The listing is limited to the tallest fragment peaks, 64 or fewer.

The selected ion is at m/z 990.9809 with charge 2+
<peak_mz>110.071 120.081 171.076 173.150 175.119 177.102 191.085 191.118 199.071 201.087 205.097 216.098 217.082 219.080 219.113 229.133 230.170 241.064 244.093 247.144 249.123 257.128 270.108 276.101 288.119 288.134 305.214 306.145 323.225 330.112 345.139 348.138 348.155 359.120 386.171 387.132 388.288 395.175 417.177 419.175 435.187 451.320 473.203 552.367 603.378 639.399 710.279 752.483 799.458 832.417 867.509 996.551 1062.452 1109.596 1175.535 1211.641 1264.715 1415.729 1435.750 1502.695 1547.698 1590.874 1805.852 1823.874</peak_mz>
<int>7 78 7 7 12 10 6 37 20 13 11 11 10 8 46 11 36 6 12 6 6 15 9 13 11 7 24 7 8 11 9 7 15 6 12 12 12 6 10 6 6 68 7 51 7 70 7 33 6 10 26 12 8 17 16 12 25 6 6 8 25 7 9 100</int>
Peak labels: 120.081 [F immonium] | 177.102 [internal GF-CO] | 191.085 [internal SM-CO] | 191.118 [a2] | 199.071 [internal ES-H2O] | 201.087 [internal AE] | 205.097 [internal GF] | 216.098 [internal TN] | 217.082 [internal ES] | 219.080 [internal SM] | 219.113 [b2] | 244.093 [internal NE] | 249.123 [internal FT] | 270.108 [internal AES-H2O] | 276.101 [internal SMG] | 288.119 [internal AES] | 288.134 [internal GFT-H2O] | 305.214 [tag ion] | 306.145 [internal GFT] | 345.139 [internal TNE] | 348.155 [b3] | 359.120 [internal NED] | 417.177 [b4-H2O] | 435.187 [b4] | 451.320 [y1] | 552.367 [y2] | 639.399 [y3] | 752.483 [y4] | 867.509 [y5] | 996.551 [y6] | 1211.641 [y8] | 1415.729 [y10]
Top hit: FAESMGFTNEDLSTK(tmtpro)
How sure: secure
Mods: a TMTpro tag on K15
Calculated mass: 1979.9471 Da
Backbone bonds with an ion: 11 of 14
From protein: N(4)-(beta-N-acetylglucosaminyl)-L-asparaginase (Aga, Q64191)
Residues: 135-149
Species: Mus musculus

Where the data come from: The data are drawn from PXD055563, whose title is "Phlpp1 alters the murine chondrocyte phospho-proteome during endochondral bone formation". Sample origin: Mus musculus. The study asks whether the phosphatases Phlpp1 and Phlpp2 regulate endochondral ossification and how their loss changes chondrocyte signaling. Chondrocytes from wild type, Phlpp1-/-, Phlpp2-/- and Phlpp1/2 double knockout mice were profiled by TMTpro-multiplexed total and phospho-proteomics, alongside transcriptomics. The peptides come from proteins digested with trypsin. Instrument for these spectra: Orbitrap Fusion Lumos.